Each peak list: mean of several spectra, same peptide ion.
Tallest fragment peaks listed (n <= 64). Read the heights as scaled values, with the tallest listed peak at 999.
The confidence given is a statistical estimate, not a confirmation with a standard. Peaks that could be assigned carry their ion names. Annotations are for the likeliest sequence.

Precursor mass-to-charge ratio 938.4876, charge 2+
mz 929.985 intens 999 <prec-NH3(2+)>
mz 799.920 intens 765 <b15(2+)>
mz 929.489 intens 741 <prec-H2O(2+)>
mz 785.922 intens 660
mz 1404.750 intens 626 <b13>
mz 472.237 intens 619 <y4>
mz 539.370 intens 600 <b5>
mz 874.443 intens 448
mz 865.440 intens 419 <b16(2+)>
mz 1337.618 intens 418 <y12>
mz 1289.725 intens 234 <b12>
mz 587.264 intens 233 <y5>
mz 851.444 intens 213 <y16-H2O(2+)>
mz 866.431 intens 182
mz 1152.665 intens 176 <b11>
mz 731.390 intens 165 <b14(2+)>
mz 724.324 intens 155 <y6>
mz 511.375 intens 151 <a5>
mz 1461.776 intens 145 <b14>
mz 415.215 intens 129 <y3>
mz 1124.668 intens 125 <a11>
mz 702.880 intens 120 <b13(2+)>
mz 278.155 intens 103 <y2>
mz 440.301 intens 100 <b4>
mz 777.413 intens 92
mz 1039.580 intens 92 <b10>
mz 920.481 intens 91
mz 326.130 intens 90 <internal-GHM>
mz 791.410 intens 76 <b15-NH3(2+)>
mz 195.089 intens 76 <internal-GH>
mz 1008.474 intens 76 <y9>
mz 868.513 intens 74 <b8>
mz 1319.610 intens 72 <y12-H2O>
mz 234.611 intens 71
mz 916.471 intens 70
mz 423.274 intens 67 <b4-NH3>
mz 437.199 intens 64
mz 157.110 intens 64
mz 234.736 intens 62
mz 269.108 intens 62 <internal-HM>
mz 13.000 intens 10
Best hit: RVALVPTMGNLHDGHMK
Probability: 0.99
PTMs: none; Monoisotopic mass: 1874.9607 Da; Intensity explained: 81%; Bond coverage: 10 of 16; Protein's organism: Escherichia coli; Residues the ladder does not order: R1-L4, P6-M8, G9-N10

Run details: In terms of species, the sample is from Escherichia coli. For these spectra the fragmentation method was HCD.